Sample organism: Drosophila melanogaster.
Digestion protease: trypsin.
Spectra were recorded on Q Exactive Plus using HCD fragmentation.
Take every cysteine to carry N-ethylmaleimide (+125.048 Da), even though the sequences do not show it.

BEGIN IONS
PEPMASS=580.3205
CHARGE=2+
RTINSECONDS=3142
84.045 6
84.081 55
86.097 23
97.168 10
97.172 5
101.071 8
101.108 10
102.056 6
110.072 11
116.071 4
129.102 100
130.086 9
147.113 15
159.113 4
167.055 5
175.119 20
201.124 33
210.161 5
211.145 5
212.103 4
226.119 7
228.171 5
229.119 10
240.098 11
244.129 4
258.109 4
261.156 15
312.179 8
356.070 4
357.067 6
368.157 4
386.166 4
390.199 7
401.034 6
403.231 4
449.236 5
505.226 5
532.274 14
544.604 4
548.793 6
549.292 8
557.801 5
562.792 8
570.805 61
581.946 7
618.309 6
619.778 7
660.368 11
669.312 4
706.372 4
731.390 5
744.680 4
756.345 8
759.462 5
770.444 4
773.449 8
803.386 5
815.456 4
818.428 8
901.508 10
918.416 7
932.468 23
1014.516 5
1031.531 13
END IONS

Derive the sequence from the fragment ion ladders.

Charge 2+ and m/z 580.3205 put the neutral mass of the precursor at 1158.626 Da.

In the y series, reading runs from the C-terminus and begins at water plus a proton (19.018):
y1 147.113: +128.095 = K
y2 261.156: +114.043 = N
y3 390.199: +129.043 = E
y4 505.226: +115.027 = D
y5 618.309: +113.083 = L/I
y6 731.390: +113.081 = L/I
y7 818.428: +87.038 = S
y8 932.468: +114.040 = N
y9 1031.531: +99.063 = V
MH+ - last y ion: 128.10 = K

b ladder as read from the N-terminus, with a proton (1.007) as the base:
b2 228.171: +227.164 = tentatively K + V, order unknown
b? 770.444: +542.273 = residues not identified by this step
Step from the final b ion to the whole peptide (MH+ - H2O): 371.18 = residues not identified by this step

The matched sequence, KVNSLLDENK, has a theoretical mass of 1158.624 Da. Telling L from I takes more than these masses.

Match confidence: high
Ion assignments: imm(E-H2O) = 84.05 | imm(K-NH3) = 84.08 | imm(L/I) = 86.10 | a1 = 101.11 | imm(E) = 102.06 | y1-H2O = 129.10 | y1-NH3 = 130.09 | y1 = 147.11 | b2-H2O = 210.16 | b2-NH3 = 211.15 | b2 = 228.17 | y2-NH3 = 244.13 | y2 = 261.16 | y3 = 390.20 | y4 = 505.23 | y5 = 618.31 | y6 = 731.39 | b7 = 770.44 | y7 = 818.43 | y8 = 932.47 | y9-NH3 = 1014.52 | y9 = 1031.53